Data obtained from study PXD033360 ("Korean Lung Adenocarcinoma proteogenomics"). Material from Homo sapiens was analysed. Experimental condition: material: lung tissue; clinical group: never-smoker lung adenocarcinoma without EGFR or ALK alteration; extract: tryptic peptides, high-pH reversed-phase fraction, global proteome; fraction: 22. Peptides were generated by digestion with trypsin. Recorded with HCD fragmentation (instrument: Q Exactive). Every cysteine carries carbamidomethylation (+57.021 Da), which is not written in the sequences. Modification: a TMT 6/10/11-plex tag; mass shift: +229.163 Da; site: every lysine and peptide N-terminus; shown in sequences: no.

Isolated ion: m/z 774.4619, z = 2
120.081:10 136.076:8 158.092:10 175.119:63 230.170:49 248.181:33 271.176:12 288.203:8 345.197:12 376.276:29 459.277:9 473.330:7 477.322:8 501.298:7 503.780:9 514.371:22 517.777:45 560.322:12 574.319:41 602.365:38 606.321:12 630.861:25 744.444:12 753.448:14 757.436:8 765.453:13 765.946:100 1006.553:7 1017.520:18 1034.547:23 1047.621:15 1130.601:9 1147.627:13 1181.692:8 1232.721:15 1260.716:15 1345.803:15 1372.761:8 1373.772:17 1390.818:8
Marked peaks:
mz,ion
175.119,y1 +R
288.203,y2 +L
514.371,y4 +LL
1047.621,y8
602.365,y9(2+) +R
345.197,b1 +D
501.298,b2 +R
1034.547,b6
517.777,b6(2+)
1147.627,b7 +L
574.319,b7(2+)
1260.716,b8 +L
630.861,b8(2+)
158.092,y1-NH3
271.176,y2-NH3
1017.520,b6-NH3
1130.601,b7-NH3
1006.553,a6
1232.721,a8
765.453,prec-H2O(2+)
765.946,prec-NH3(2+)
136.076,Imm-Y
230.170,cleaved tag
Peptide candidates:
- DRYQIELLLR (confidence 99%)
Modified residues: only the fixed ones
Formula: C67[13C]4H119N18[15N]O19
Error: +3.8 ppm
Bond coverage: 6 of 9
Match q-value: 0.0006
Taxon: Homo sapiens